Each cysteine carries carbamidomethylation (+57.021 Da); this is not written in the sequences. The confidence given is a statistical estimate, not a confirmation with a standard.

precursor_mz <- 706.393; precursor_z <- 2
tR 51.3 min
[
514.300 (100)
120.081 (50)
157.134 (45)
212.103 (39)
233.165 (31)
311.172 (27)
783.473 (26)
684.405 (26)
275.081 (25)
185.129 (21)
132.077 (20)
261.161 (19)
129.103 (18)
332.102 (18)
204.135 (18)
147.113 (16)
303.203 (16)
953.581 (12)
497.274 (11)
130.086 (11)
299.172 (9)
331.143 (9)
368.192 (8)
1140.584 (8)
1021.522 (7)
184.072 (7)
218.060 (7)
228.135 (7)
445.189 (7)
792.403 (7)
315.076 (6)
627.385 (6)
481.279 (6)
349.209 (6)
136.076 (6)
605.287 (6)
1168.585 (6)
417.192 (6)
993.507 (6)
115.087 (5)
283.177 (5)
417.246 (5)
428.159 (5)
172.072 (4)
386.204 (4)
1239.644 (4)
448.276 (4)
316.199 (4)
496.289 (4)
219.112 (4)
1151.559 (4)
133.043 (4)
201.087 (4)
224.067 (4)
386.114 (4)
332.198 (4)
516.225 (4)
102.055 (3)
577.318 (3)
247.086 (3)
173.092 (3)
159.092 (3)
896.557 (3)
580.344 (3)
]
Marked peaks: [(129.10, "y1-H2O"), (130.09, "y1-NH3"), (133.04, "immonium C(cam)"), (147.11, "y1"), (157.13, "a2"), (185.13, "b2"), (204.14, "y2"), (212.10, "int. PN"), (218.06, "int. CG"), (228.14, "int. IN"), (247.09, "int. NC-CO"), (275.08, "int. NC"), (299.17, "b3"), (303.20, "y3"), (311.17, "int. PNV"), (331.14, "int. CGI"), (332.10, "int. NCG"), (368.19, "int. PNVG"), (417.25, "y4"), (445.19, "int. INCG"), (497.27, "y5-NH3"), (514.30, "y5"), (516.23, "b5"), (627.39, "y6"), (684.41, "y7"), (783.47, "y8"), (896.56, "y9"), (953.58, "y10")]
Top hit: AINCGIVGLPNVGK
Conf.: secure, 99%
Close rivals: none in contention
Modified residues: only the fixed ones
Elemental formula: C61H106N18O18S
Theoretical neutral mass: 1410.7653 Da
Explained intensity: 64%
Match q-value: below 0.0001
Precursor neutral mass: 1410.771 Da
Probably mixed in: LFAAETAMEVTTK [z=2] - b2 261.16, b3 332.20, y3 349.21, y4 448.28, y5 577.32, y11 1151.56

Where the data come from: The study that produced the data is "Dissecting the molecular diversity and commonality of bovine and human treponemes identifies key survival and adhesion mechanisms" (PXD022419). Recorded for this sample: material: cell pellet. Digestion enzyme: trypsin. Mass spectrometer used: Q Exactive.